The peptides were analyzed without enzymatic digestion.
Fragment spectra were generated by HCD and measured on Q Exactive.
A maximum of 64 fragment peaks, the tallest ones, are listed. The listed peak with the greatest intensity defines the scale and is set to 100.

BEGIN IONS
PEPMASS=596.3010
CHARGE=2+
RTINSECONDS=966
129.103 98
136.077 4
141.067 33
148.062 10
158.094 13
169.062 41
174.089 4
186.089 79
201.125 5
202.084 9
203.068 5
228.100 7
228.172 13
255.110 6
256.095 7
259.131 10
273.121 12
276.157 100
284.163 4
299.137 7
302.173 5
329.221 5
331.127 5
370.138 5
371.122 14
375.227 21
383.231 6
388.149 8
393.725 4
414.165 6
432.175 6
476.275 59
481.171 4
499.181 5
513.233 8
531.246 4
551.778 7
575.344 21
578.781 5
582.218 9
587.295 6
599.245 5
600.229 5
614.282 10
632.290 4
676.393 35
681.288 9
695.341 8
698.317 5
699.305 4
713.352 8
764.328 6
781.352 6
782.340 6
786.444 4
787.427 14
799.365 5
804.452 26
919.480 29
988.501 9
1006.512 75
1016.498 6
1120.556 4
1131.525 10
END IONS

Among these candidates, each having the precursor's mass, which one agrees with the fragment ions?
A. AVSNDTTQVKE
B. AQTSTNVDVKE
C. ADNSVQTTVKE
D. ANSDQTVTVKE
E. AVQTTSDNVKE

The peptide is ANSDQTVTVKE (D).

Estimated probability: 99%
Peaks accounted for:
y1	148.062
y2	276.157
y3	375.227
y4	476.275
y5	575.344
y6	676.393
y7	804.452
y8	919.480
y9	1006.512
y10	1120.556
b2	186.089
b3	273.121
b4	388.149
y2-NH3	259.131
y7-H2O	786.444
y7-NH3	787.427
y7-H2O++	393.725
y9-H2O	988.501
y10-H2O++	551.778
b2-NH3	169.062
b3-H2O	255.110
b3-NH3	256.095
b4-H2O	370.138
b4-NH3	371.122
b5-NH3	499.181
b6-H2O	599.245
b6-NH3	600.229
b7-H2O	698.317
b7-NH3	699.305
b8-H2O	799.365
a2	158.094
parent-H2O++	587.295
internal-NS-CO	174.089
internal-TV	201.125
internal-NS	202.084
internal-SD	203.068
internal-VK	228.172
internal-TVT-H2O	284.163
internal-TVT	302.173
internal-TVK	329.221
internal-SDQ	331.127
internal-SDQT	432.175